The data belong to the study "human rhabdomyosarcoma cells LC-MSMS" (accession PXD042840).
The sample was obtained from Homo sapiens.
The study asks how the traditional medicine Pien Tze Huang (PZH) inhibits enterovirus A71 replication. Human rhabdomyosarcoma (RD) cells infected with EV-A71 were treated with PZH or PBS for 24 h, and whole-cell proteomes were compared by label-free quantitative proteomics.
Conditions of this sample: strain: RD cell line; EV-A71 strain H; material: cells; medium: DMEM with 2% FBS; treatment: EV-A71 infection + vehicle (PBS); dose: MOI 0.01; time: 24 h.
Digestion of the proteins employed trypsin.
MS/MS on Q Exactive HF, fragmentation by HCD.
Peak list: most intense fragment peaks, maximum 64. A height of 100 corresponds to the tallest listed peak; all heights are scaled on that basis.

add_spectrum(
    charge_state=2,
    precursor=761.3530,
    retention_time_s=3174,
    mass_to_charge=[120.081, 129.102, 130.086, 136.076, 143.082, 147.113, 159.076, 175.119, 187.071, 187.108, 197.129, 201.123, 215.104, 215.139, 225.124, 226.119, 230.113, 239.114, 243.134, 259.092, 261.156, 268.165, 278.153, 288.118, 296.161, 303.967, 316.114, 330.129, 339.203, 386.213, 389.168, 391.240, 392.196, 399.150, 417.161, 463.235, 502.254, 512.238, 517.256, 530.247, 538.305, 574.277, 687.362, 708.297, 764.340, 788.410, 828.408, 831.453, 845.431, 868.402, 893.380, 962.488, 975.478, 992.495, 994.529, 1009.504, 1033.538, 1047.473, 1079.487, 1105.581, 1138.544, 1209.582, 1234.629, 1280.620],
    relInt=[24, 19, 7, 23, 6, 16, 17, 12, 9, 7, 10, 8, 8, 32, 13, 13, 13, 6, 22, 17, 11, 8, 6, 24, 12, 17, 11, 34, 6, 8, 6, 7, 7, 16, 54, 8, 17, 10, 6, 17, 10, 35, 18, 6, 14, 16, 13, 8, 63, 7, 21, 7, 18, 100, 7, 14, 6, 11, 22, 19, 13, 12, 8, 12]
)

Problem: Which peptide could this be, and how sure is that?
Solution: VDDLSVEWDAMGGK
Estimated confidence: 99%

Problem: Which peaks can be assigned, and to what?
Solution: 147.11 is y1 | 261.16 is y3 | 392.20 is y4 | 463.24 is y5 | 764.34 is y7 | 893.38 is y8 | 1079.49 is y10 | 215.10 is b2 | 330.13 is b3 | 530.25 is b5 | 129.10 is y1-H2O | 130.09 is y1-NH3 | 512.24 is b5-H2O | 187.11 is a2 | 502.25 is a5
Probable co-eluting peptide: ELAAEDEQVFLMK, charge 2, m/z 761.88; its peaks: 243.13 is b2 | 278.15 is y2 | 391.24 is y3 | 538.31 is y4 | 1009.50 is y8 | 1138.54 is y9 | 1209.58 is y10 | 1280.62 is y11